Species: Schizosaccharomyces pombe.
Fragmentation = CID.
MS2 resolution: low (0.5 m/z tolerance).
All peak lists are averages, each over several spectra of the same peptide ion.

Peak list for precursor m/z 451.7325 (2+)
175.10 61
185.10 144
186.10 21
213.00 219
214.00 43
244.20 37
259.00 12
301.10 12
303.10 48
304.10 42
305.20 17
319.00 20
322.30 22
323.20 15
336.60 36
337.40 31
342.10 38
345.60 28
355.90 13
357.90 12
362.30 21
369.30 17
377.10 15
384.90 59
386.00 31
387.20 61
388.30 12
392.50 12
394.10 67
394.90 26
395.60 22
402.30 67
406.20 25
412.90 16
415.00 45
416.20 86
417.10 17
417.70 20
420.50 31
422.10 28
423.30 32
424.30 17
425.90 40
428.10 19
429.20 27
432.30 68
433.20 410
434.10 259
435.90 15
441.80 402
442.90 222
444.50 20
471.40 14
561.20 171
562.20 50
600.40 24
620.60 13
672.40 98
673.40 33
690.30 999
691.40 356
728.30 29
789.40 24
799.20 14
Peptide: LVEEEQR
Confidence in the match: very high
Modified residues: none
Chemical formula: C37H63N11O15
Calculated monoisotopic mass: 901.4505 Da
Bonds covered: 6 of 6
Protein: ATP-binding cassette transporter abc4 (abc4, Q9P7V2)
Protein positions: 868-874
Residues the ladder does not order: none
Ion assignments:
m/z 175.10: y1
m/z 303.10: y2
m/z 432.30: y3
m/z 561.20: y4
m/z 690.30: y5
m/z 345.60: y5++
m/z 789.40: y6
m/z 213.00: b2
m/z 342.10: b3
m/z 728.30: b6
m/z 185.10: a2
m/z 562.20: y4 isotope
m/z 691.40: y5 isotope